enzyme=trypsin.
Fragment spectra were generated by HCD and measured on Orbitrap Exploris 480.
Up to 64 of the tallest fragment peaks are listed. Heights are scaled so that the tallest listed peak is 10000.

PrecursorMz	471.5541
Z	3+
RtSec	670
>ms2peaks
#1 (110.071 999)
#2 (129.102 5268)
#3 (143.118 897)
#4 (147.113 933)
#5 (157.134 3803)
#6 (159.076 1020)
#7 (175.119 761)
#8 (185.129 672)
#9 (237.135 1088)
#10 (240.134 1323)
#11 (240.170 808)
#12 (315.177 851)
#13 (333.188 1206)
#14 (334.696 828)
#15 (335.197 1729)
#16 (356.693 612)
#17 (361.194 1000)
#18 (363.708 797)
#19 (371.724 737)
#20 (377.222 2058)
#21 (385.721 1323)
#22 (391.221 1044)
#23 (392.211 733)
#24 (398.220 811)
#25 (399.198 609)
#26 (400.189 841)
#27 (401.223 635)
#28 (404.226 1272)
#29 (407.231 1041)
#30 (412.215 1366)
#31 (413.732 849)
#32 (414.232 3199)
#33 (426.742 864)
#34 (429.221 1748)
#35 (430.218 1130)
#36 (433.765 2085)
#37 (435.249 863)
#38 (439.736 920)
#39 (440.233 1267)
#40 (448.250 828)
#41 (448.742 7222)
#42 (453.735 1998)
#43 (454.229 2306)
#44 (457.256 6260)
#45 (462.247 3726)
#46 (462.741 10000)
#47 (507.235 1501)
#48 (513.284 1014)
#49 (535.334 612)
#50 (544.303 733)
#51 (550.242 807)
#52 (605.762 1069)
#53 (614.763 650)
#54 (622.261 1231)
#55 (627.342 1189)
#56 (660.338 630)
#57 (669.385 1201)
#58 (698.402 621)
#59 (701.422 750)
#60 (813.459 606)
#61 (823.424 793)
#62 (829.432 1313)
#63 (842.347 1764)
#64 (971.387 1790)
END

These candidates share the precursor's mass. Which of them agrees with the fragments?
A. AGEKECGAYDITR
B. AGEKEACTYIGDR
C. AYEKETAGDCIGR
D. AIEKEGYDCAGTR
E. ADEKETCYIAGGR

AIEKEGYDCAGTR, candidate D. Count the b and y ions that match: 1 for A, 1 for B, 1 for C, 10 for D and 1 for E.

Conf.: 99%
Fragment assignments:
- 175.119: y1
- 333.188: y3
- 404.226: y4
- 507.235: y5
- 622.261: y6
- 842.347: y8
- 971.387: y9
- 550.242: y10^2
- 614.763: y11^2
- 185.129: b2
- 315.177: y3-18
- 605.762: y11-18^2
- 157.134: a2